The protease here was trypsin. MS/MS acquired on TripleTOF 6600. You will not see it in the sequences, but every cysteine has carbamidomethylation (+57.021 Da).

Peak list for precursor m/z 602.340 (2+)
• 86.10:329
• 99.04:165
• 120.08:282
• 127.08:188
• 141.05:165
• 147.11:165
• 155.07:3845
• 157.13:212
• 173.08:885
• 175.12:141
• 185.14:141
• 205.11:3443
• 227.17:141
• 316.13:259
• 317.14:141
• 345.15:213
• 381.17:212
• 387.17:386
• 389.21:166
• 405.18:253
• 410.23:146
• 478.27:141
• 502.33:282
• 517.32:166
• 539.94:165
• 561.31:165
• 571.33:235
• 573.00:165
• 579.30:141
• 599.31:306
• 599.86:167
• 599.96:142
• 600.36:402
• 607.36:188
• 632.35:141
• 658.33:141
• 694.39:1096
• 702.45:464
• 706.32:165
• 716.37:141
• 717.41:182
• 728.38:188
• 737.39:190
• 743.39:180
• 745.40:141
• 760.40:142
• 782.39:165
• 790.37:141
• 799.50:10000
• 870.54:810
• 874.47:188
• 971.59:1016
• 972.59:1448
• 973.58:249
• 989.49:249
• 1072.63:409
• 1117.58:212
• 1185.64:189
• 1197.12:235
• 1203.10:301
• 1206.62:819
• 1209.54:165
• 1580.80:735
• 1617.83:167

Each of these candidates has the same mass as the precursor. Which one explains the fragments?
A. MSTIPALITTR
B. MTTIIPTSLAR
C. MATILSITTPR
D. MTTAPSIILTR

D (MTTAPSIILTR).

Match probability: 99%
Ions assigned: immonium L/I (86.10) | y1 (175.12) | internal II (227.17) | b3-H2O (316.13) | b4-H2O (387.17) | b4 (405.18) | y4 (502.33) | y6 (702.45) | y7 (799.50) | y8 (870.54) | y9 (971.59) | y10 (1072.63)